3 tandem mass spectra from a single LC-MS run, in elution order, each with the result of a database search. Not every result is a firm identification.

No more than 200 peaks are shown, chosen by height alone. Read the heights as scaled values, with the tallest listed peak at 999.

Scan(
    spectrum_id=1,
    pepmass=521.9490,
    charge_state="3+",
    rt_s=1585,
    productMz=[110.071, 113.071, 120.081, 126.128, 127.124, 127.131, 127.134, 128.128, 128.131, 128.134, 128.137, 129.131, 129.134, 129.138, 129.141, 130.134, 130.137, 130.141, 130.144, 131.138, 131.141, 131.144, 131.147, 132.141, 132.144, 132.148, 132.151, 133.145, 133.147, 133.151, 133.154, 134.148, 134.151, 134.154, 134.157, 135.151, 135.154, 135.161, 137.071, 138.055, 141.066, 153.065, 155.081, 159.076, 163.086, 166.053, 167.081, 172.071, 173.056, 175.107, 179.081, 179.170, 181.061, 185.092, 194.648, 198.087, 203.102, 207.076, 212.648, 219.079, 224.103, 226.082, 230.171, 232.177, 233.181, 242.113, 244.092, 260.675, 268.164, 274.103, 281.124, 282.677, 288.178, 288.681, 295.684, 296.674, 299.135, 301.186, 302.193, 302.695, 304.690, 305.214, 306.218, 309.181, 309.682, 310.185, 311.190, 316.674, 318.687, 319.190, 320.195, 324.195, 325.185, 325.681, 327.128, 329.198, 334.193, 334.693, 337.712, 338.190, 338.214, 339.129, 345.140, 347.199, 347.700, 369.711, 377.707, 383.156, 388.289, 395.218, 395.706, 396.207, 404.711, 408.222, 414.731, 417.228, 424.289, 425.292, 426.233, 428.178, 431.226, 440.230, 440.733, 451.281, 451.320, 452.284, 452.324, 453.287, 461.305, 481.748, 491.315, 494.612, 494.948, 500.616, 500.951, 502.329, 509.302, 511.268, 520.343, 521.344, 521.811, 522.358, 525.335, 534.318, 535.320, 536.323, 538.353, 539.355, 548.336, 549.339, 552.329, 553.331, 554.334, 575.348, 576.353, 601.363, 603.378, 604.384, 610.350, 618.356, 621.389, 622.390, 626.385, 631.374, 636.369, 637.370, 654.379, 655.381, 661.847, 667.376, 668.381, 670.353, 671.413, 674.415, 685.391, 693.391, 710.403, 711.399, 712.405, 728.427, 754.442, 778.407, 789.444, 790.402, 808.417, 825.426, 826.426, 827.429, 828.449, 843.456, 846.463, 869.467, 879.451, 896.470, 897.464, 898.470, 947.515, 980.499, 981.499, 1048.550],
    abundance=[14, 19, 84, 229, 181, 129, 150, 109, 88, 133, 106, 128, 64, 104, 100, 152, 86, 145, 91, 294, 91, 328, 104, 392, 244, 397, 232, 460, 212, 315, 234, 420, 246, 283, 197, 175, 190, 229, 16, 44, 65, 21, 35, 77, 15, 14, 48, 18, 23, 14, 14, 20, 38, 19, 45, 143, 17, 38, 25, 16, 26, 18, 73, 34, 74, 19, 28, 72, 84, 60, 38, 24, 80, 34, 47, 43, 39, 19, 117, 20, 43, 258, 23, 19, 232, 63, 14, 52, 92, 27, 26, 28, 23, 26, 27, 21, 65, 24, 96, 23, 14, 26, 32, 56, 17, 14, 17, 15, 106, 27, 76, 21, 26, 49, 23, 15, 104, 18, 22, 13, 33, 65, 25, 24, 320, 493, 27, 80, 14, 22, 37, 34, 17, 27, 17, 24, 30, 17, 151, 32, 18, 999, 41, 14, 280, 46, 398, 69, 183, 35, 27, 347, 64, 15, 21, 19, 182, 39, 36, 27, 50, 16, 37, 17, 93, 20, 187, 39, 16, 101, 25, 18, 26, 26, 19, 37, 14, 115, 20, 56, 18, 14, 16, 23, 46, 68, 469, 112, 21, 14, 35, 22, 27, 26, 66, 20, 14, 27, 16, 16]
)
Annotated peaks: none
Match: unidentified

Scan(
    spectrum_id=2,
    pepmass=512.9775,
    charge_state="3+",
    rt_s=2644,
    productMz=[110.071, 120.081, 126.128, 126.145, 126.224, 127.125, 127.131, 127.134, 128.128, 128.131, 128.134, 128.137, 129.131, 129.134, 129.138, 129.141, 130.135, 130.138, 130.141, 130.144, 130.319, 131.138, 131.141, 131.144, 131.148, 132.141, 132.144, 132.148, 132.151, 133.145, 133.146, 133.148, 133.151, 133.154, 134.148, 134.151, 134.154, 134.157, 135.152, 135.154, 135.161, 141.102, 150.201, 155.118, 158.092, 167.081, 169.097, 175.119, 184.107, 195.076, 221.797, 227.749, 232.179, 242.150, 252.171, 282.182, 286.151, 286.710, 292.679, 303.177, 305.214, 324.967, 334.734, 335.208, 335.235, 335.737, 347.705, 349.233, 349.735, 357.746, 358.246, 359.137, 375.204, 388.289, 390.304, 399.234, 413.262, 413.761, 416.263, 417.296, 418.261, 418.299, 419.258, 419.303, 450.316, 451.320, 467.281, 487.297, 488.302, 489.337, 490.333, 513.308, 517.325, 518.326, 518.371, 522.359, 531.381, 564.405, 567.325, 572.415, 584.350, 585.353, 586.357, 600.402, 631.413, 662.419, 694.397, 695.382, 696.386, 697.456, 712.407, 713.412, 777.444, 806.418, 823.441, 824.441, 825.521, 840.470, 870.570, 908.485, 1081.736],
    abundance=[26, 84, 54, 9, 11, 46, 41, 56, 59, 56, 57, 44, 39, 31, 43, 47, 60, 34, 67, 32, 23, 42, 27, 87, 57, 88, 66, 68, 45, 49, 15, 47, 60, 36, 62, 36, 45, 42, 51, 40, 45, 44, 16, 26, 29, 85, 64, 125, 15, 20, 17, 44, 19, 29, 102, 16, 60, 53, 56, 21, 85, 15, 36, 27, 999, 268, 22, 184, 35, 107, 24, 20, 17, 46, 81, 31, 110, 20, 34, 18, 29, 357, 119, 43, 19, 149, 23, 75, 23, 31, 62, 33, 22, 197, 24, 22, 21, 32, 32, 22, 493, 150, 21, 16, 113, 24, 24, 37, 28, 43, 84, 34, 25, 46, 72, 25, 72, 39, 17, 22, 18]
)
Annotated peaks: 175.119 -> y1, 303.177 -> y2, 416.263 -> y3, 487.297 -> y4, 584.350 -> y5, 292.679 -> y5²⁺, 712.407 -> y6, 840.470 -> y7, 418.299 -> b1, 531.381 -> b2, 600.402 -> b3, 697.456 -> b4, 825.521 -> b5, 158.092 -> y1-NH3, 286.151 -> y2-NH3, 399.234 -> y3-NH3, 567.325 -> y5-NH3, 695.382 -> y6-NH3, 823.441 -> y7-NH3, 390.304 -> a1, 572.415 -> a3, 282.182 -> int PAL, 305.214 -> intact tag, 126.128 -> reporter, 127.125 -> reporter, 127.131 -> reporter, 127.134 -> reporter, 128.128 -> reporter, 128.131 -> reporter, 128.134 -> reporter, 128.137 -> reporter, 129.131 -> reporter, 129.134 -> reporter, 129.138 -> reporter, 129.141 -> reporter, 130.135 -> reporter, 130.138 -> reporter, 130.141 -> reporter, 130.144 -> reporter, 131.138 -> reporter, 131.141 -> reporter, 131.144 -> reporter, 131.148 -> reporter, 132.141 -> reporter, 132.144 -> reporter, 132.148 -> reporter, 132.151 -> reporter, 133.145 -> reporter, 133.146 -> reporter, 133.148 -> reporter, 133.151 -> reporter, 133.154 -> reporter, 134.148 -> reporter, 134.151 -> reporter, 134.154 -> reporter, 134.157 -> reporter, 135.152 -> reporter, 135.154 -> reporter, 135.161 -> reporter, 419.303 -> b1+i, 488.302 -> y4+i, 585.353 -> y5+i, 586.357 -> y5+2i, 696.386 -> y6-NH3+i, 713.412 -> y6+i, 824.441 -> y7-NH3+i
Match: [TMTpro]-LLS[Dehydrated]PQQPALQR
Estimated confidence: 0.90

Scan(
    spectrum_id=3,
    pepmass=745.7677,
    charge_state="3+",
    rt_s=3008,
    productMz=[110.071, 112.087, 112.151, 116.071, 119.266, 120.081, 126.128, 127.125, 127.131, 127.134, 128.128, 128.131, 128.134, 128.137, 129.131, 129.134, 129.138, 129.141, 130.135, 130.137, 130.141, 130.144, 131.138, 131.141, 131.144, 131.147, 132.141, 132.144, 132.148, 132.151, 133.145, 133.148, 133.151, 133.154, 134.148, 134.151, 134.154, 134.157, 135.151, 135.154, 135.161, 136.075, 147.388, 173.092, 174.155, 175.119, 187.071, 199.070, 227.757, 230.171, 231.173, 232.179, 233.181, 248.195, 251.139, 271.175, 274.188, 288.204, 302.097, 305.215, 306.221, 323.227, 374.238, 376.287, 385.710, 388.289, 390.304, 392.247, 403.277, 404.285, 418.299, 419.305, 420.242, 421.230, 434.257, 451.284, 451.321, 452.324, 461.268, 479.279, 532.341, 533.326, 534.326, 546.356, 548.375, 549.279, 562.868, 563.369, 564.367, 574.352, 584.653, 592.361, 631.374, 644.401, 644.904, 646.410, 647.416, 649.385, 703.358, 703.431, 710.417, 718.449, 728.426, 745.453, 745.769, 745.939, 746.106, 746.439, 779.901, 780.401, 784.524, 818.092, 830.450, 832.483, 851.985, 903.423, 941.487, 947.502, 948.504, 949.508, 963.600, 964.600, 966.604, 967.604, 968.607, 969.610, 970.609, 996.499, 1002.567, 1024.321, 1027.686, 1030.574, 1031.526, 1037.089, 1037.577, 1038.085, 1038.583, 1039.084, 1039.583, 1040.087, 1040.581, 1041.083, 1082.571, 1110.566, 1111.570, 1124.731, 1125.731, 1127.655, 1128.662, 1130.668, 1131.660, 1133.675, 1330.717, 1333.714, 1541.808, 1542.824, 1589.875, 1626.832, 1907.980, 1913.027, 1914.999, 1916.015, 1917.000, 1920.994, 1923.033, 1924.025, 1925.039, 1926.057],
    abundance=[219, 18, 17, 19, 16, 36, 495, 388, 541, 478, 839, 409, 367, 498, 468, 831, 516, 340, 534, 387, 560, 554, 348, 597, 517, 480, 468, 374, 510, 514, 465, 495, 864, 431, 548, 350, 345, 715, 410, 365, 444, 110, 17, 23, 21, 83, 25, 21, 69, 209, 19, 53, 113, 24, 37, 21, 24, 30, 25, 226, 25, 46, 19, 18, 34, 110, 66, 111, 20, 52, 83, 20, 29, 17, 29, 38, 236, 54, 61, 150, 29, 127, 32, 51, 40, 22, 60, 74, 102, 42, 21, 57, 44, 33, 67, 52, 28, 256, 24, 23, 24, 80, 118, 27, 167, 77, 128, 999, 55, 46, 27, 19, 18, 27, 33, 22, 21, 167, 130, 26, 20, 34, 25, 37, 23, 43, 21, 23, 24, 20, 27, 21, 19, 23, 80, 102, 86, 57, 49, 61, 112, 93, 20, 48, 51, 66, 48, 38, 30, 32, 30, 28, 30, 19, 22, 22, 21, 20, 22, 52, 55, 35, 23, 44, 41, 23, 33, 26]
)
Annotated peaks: 451.321 -> y1, 1027.686 -> y4, 1124.731 -> y5, 562.868 -> y5²⁺, 644.401 -> y6²⁺, 418.299 -> b1, 533.326 -> b2, 646.410 -> b3, 703.431 -> b4, 832.483 -> b5, 947.502 -> b6, 1110.566 -> b7, 390.304 -> a1, 1082.571 -> a7, 302.097 -> int GED, 136.075 -> immonium Y, 305.215 -> intact tag, 126.128 -> reporter, 127.125 -> reporter, 127.131 -> reporter, 127.134 -> reporter, 128.128 -> reporter, 128.131 -> reporter, 128.134 -> reporter, 128.137 -> reporter, 129.131 -> reporter, 129.134 -> reporter, 129.138 -> reporter, 129.141 -> reporter, 130.135 -> reporter, 130.137 -> reporter, 130.141 -> reporter, 130.144 -> reporter, 131.138 -> reporter, 131.141 -> reporter, 131.144 -> reporter, 131.147 -> reporter, 132.141 -> reporter, 132.144 -> reporter, 132.148 -> reporter, 132.151 -> reporter, 133.145 -> reporter, 133.148 -> reporter, 133.151 -> reporter, 133.154 -> reporter, 134.148 -> reporter, 134.151 -> reporter, 134.154 -> reporter, 134.157 -> reporter, 135.151 -> reporter, 135.154 -> reporter, 135.161 -> reporter, 306.221 -> intact tag+i, 419.305 -> b1+i, 452.324 -> y1+i, 534.326 -> b2+i, 563.369 -> y5²⁺+i, 644.904 -> y6²⁺+i, 647.416 -> b3+i, 948.504 -> b6+i, 949.508 -> b6+2i, 1111.570 -> b7+i, 1125.731 -> y5+i
Match: [TMTpro]-LDLGEDYPSGK[TMTpro]K[TMTpro] isolated at M+1
Estimated confidence: 0.99

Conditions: Sample origin: Homo sapiens. The sample: material: cells. The proteins underwent trypsin digestion. Which fragmentation method? HCD.